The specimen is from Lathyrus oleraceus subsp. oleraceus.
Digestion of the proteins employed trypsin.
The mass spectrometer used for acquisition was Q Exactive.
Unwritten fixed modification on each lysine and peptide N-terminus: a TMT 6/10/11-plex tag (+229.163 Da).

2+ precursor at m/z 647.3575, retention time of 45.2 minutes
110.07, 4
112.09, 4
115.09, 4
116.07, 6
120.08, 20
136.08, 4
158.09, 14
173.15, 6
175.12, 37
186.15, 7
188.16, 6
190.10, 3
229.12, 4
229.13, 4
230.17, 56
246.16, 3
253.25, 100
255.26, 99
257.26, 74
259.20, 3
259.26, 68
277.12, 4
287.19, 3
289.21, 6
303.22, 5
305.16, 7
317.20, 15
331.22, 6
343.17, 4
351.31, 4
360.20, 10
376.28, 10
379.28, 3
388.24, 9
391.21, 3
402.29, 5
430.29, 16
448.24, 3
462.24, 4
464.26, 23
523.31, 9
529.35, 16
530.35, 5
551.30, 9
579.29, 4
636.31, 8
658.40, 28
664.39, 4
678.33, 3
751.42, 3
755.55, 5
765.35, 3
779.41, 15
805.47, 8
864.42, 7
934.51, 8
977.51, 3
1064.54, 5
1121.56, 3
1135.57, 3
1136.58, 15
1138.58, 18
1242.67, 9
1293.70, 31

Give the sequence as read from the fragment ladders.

In neutral form, the 2+ precursor at m/z 647.3575 has a mass of 1292.700 Da.

y-ion ladder, read starting at the C-terminus, from H2O plus a proton (19.018):
y1 175.12: +156.10 = R
y2 246.16: +71.04 = A
y3 360.20: +114.04 = N
y5 636.31: +276.11 = tentatively E + F, order unknown
y6 765.35: +129.04 = E
y7 864.42: +99.07 = V
y8 977.51: +113.09 = L/I
The last y ion falls 316.20 short of MH+, which corresponds to S with the terminal +229.16

We read the b series from the N-terminus, starting from a proton (1.007):
b1 317.20: +316.19 = S with the terminal +229.16
b2 430.29: +113.09 = L/I
b3 529.35: +99.06 = V
b4 658.40: +129.05 = E
b5 805.47: +147.07 = F
b6 934.51: +129.04 = E
Last b ion to MH+ minus water: 341.19 = an unresolved gap

SIVEFENAR, calculated mass 1292.693 Da, is the peptide that was matched. The ladders do not distinguish L from I.

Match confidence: 0.99
Fragment annotation:
| m/z | ion |
|---|---|
| 112.09 | imm. R-NH3 |
| 120.08 | imm. F |
| 158.09 | y1-NH3 |
| 175.12 | y1 |
| 229.13 | y2-NH3 |
| 230.17 | intact tag |
| 246.16 | y2 |
| 289.21 | a1 |
| 317.20 | b1 |
| 343.17 | y3-NH3 |
| 360.20 | y3 |
| 402.29 | a2 |
| 430.29 | b2 |
| 529.35 | b3 |
| 636.31 | y5 |
| 658.40 | b4 |
| 765.35 | y6 |
| 805.47 | b5 |
| 864.42 | y7 |
| 934.51 | b6 |
| 977.51 | y8 |
| 1293.70 | precursor |